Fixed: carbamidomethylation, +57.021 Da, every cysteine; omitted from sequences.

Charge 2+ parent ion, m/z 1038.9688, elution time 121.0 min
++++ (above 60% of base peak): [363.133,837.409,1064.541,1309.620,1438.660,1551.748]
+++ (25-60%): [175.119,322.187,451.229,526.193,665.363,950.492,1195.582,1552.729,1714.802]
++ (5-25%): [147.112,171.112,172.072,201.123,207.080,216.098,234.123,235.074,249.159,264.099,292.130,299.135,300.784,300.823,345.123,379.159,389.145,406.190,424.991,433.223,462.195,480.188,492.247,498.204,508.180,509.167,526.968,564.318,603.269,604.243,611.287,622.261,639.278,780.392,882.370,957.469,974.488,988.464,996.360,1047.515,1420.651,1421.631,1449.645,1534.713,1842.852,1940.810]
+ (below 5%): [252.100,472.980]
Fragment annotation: y1 +R = 175.119 | y2 +F = 322.187 | y3 +E = 451.229 | y4 +I = 564.318 | y5 +T = 665.363 | y6 +D = 780.392 | y7 +G = 837.409 | y8 +I = 950.492 | y9 +N = 1064.541 | y10 +M = 1195.582 | y11 +N = 1309.620 | y12 +E = 1438.660 | y13 +L = 1551.748 | y14 +Y = 1714.802 | y15 +Q = 1842.852 | b2 +M(ox)S = 235.074 | b3 +Q = 363.133 | b4 +Y = 526.193 | b5 +L = 639.278 | b7 +EN = 882.370 | y3-H2O = 433.223 | y9-NH3 = 1047.515 | y12-H2O = 1420.651 | y12-NH3 = 1421.631 | y13-NH3 = 1534.713 | b3-CH4SO = 299.135 | b3-H2O = 345.123 | b4-CH4SO = 462.195 | b4-H2O = 508.180 | b4-NH3 = 509.167 | b5-NH3 = 622.261 | a2 = 207.080 | a4 = 498.204 | a5 = 611.287 | internal IG = 171.112 | internal SQ = 216.098 | internal QY = 292.130 | internal SQY = 379.159 | internal SQYL = 492.247
Peptide: M(ox)SQYLENMNIGDTIEFR
Confidence in the match: 0.99
Modified residues: oxidation on M1
Monoisotopic mass: 2075.9292 Da
Error: -3.0 ppm
Bonds covered: 15 of 16
Source protein: NADH-cytochrome b5 reductase 3 (Cyb5r3, P20070)
Protein positions: 127-143
Organism: Rattus norvegicus
Observed mass: 2075.923 Da
Order not shown by the fragments: M1-S2

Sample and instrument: The specimen is from Rattus norvegicus. Sample details: strain: Sprague-Dawley; material: liver; treatment: none (standard diet alone); dose: 0 mg/kg body weight; medium: standard diet; time: 12 weeks. The digest was prepared with trypsin. Fragment spectra were generated by HCD and measured on Q Exactive.